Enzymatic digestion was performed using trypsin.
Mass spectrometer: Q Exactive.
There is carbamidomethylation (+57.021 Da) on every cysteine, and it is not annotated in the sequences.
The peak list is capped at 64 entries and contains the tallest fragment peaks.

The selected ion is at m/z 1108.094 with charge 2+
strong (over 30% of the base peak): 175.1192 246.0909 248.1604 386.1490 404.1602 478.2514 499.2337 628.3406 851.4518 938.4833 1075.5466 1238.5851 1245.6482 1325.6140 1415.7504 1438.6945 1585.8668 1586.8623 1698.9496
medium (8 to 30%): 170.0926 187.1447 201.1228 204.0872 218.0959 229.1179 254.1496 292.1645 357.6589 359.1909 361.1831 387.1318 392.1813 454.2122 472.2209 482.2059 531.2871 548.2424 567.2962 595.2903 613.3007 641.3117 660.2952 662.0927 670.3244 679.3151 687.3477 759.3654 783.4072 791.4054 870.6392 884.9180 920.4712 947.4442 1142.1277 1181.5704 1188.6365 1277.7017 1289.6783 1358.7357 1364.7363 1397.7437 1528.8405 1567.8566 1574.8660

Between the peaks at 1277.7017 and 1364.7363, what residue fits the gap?
The gap comes to 87.0346. The residue that fits is serine (S), residue mass 87.0320.

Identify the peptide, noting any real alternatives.
NMGTLLGLGLGLHSPLYTETK
Conf.: firm
Runners-up: nothing close

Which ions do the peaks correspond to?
[(248.1604, "y2"), (478.2514, "y4"), (641.3117, "y5"), (851.4518, "y7"), (938.4833, "y8"), (1075.5466, "y9"), (1188.6365, "y10"), (1245.6482, "y11"), (1358.7357, "y12"), (1415.7504, "y13"), (1528.8405, "y14"), (1585.8668, "y15"), (1698.9496, "y16"), (246.0909, "b2"), (404.1602, "b4"), (687.3477, "b7"), (1277.7017, "b13"), (1364.7363, "b14"), (1574.8660, "b16"), (359.1909, "y3-H2O"), (920.4712, "y8-H2O"), (1397.7437, "y13-H2O"), (1567.8566, "y15-H2O"), (386.1490, "b4-H2O"), (387.1318, "b4-NH3"), (499.2337, "b5-H2O"), (613.3007, "b6-NH3"), (670.3244, "b7-NH3"), (783.4072, "b8-NH3"), (218.0959, "a2"), (1586.8623, "y15 M+1")]
Another precursor seems to contribute: DLYANTVLSGGTTMYPGIADR [z=2] - y1 175.1192, b2 229.1179, y3 361.1831, b3 392.1813, y5 531.2871, y6 628.3406, y7 791.4054, y11 1181.5704, y12 1238.5851, y13 1325.6140, y14 1438.6945